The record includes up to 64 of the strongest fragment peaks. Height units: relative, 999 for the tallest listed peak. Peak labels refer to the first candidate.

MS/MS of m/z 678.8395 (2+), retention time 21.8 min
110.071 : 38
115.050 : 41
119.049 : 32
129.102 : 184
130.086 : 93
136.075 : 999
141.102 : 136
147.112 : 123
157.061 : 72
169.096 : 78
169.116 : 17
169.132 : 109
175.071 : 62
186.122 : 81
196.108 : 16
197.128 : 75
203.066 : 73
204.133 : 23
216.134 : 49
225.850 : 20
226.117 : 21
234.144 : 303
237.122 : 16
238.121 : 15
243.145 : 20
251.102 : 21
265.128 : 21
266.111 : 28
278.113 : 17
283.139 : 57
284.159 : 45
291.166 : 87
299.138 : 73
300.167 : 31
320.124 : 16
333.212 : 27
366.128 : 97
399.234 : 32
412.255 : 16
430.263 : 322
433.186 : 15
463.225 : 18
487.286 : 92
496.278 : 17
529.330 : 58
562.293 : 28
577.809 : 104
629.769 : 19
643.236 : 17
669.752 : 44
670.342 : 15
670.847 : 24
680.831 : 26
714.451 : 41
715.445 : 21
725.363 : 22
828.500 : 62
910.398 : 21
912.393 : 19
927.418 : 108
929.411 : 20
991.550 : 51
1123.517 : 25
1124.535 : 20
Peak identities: y1 (147.112); y2 (234.144); y3 (333.212); y4 (430.263); y5 (529.330); y6 (714.451); y7 (828.500); y8 (991.550); y8^2 (496.278); y9^2 (577.809); b2 (203.066); b3 (366.128); b5 (643.236); b7 (927.418); y1-H2O (129.102); y1-NH3 (130.086); y2-H2O (216.134); y4-H2O (412.255); b7-NH3 (910.398); a2 (175.071); p-NH3^2 (670.342); VP-CO internal (169.132); VP internal (197.128); YN internal (278.113); PVS internal (284.159); NK[Carbamidomethyl] internal (300.167); NK[Carbamidomethyl]V internal (399.234); YNK[Carbamidomethyl] internal (463.225); YNK[Carbamidomethyl]V internal (562.293); Imm-Y (136.075); p-NH3^2+i (670.847)
Match: SDYYNK[Carbamidomethyl]VPVSK
Probability: 90%
Elemental formula: C61H93N15O20
Calculated monoisotopic mass: 1355.6721 Da
Error: -5.7 ppm
Bond coverage: 9 of 10
Protein match: Protein polybromo-1 (PBRM1, Q86U86)
Position in protein: 1020-1030
Species: Homo sapiens
Neutral mass: 1355.664 Da
Residues whose order the peaks leave open: S1-D2

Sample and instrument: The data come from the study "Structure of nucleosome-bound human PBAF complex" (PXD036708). The sample material stems from Homo sapiens. Conditions of this sample: strain: Expi293F; material: purified recombinant PBAF complex bound to acetylated nucleosome; treatment: DSS cross-linking with ADP-BeF3. Proteolysis: trypsin. Mass spectrometer: Q Exactive. Fragmentation method: HCD.